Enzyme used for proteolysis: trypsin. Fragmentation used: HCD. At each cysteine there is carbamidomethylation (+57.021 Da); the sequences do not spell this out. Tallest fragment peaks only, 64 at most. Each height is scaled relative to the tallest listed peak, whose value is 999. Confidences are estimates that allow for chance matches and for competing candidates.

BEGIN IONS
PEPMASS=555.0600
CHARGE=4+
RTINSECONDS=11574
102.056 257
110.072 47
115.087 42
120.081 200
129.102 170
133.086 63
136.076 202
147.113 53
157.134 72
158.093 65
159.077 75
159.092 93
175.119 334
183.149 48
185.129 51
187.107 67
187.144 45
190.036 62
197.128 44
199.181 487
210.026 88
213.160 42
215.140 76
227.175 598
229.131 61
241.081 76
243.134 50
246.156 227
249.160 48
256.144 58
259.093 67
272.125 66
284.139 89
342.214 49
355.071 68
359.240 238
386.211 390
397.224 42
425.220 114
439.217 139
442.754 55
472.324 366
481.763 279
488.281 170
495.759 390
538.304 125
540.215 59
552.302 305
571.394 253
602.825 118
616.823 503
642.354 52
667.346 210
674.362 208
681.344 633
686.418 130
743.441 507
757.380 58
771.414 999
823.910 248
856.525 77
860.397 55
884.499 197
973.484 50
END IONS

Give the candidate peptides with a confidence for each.
RRQESGYLIEEIGDVLLAR (prob. 90%)

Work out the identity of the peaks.
681.344 b(11)++
227.175 internal-LI
743.441 y(7)
616.823 b(10)++
199.181 internal-LI-CO
495.759 b(8)++
472.324 y(4)
175.119 y(1)
552.302 b(9)++
102.056 imm E
571.394 y(5)
823.910 b(14)++
359.240 y(3)
246.156 y(2)
136.076 imm Y
439.217 b(7)++
686.418 y(6)
856.525 y(8)
241.081 internal-EE-H2O
215.140 internal-IE-CO
157.134 internal-LA-CO
259.093 internal-EE
272.125 internal-GDV
158.093 y(1)-NH3
229.131 y(2)-NH3
860.397 b(7)-NH3
185.129 internal-LA
243.134 internal-IE
973.484 b(8)-NH3
342.214 y(3)-NH3
213.160 internal-VL

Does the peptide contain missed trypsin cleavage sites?
Yes, 2; the enzyme did not cut after R1 and R2.

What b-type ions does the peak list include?
b7, b8, b9, b10, b11 and b14.